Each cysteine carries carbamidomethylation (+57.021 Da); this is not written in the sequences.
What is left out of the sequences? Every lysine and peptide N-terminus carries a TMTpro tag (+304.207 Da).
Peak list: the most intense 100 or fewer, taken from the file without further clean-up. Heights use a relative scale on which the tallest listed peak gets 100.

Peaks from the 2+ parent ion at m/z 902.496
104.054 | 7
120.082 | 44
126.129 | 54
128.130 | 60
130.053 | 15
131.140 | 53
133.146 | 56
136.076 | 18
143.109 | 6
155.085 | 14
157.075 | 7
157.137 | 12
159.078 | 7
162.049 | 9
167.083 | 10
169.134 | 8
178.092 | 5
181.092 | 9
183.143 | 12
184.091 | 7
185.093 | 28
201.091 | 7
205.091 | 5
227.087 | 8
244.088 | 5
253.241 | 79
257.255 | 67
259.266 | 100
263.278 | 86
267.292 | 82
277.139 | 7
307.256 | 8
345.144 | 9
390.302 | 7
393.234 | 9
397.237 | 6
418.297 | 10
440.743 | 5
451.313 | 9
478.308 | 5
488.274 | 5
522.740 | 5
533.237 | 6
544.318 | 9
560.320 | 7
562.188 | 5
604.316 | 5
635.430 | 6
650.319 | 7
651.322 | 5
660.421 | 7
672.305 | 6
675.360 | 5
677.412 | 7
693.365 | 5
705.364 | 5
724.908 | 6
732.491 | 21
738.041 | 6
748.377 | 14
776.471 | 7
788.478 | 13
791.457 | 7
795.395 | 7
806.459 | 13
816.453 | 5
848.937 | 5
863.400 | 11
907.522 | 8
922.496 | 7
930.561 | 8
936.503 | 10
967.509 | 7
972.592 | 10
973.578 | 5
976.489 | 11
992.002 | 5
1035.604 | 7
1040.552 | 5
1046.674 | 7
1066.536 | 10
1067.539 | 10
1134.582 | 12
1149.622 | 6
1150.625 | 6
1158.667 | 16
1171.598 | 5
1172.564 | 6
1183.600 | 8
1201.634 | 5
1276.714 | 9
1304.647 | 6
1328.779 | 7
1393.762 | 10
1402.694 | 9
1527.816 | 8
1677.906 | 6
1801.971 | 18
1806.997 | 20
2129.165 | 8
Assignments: 126.129 [reporter]; 128.130 [reporter]; 131.140 [reporter]; 133.146 [reporter]; 533.237 [y5]; 660.421 [b3]; 788.478 [b4]; 972.592 [b6]; 1158.667 [b8]; 1328.779 [b10]
Proposed sequence: ELLQLADALGPSIC
How sure: about even
Other contenders: none close

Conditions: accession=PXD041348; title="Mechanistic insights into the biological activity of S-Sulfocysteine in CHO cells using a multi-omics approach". Organism(s): Cricetulus griseus. Sample conditions: run type: fraction series; strain: CHO-K1 GS; material: cells; extract: tryptic peptides, high pH reversed-phase fraction; fraction: fraction 3. Digested with trypsin. Acquisition was done on timsTOF Pro.